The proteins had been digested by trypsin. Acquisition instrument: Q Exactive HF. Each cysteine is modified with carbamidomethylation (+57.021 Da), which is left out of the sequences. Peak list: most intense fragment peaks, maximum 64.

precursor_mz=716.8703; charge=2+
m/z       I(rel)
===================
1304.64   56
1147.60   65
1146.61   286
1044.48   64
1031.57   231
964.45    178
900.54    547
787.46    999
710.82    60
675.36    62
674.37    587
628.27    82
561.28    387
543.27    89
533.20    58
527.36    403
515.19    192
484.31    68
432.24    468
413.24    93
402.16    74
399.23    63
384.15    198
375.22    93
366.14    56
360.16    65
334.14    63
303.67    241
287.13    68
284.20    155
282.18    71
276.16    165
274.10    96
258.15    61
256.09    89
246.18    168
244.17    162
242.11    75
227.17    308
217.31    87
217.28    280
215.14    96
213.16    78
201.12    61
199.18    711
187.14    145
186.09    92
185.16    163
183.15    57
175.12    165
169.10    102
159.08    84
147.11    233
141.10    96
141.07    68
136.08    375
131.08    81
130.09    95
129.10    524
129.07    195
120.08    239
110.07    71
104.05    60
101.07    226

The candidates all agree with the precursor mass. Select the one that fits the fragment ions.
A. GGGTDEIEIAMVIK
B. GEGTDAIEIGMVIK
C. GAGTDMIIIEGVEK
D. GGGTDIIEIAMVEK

Result: C, GAGTDMIIIEGVEK.

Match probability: 99%
Fragment matches:
ion	m/z
y7	787.46
internal-II-CO	199.18
y6	674.37
y8	900.54
y1-H2O	129.10
y4	432.24
y5	561.28
internal-II	227.17
y10	1146.61
y1	147.11
y9	1031.57
a2	101.07
b5-H2O	384.15
b2	129.07
b6-H2O	515.19
y2	276.16
internal-GTD	274.10
y1-NH3	130.09
y3	375.22
internal-IIEG	413.24
b3	186.09
y5-H2O	543.27
internal-GTD-H2O	256.09
internal-GT	159.08
b7-H2O	628.27
internal-GT-CO	131.08
b5	402.16
internal-GT-H2O	141.07
b4	287.13
internal-DMI	360.16
internal-IEGV	399.23
y2-H2O	258.15
M immonium	104.05
b6	533.20